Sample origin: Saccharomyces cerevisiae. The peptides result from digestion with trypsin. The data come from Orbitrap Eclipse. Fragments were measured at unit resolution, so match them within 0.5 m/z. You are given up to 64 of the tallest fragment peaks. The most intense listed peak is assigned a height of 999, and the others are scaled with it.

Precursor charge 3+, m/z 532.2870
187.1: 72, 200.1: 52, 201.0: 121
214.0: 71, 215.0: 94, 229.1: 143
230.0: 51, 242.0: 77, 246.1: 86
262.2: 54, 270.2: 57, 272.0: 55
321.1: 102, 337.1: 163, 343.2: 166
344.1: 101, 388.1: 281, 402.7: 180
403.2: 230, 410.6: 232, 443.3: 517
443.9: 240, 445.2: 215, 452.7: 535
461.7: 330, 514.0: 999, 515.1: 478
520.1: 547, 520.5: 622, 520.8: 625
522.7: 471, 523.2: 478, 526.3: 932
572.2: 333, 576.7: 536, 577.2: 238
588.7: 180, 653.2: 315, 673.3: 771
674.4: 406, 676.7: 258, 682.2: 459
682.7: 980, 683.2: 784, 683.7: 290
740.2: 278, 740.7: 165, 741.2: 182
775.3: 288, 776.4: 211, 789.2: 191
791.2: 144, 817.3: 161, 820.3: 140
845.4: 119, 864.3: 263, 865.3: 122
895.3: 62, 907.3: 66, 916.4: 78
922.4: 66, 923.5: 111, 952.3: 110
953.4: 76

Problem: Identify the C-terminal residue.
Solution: Lysine [K].

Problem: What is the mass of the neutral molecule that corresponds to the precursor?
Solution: Multiplying (m/z − 1.00728) by 3 gives a neutral mass of 1593.839 Da.

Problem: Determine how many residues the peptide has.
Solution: Number of residues: 14.

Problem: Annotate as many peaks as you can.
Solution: 443.3: y4+, 572.2: y5+ +E, 673.3: y6+ +T, 337.1: y6++, 820.3: y7+ +F, 410.6: y7++, 907.3: y8+ +S, 215.0: b2+ +TL, 343.2: b3+ +K, 775.3: b7+, 388.1: b7++, 922.4: b8+ +F, 461.7: b8++, 576.7: b10++ +TE, 187.1: a2+, 526.3: precursor-H2O+++, 674.4: y6+ 13C

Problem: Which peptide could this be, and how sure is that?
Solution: TLKPTFSFTEPAQK
Estimated probability: 99%
Not ruled out: n/a

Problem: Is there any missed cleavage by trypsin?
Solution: None.

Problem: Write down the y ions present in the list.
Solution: y4, y5, y6, y7 and y8.

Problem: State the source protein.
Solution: Nucleoporin NUP1 (NUP1, P20676), residues 631 to 644.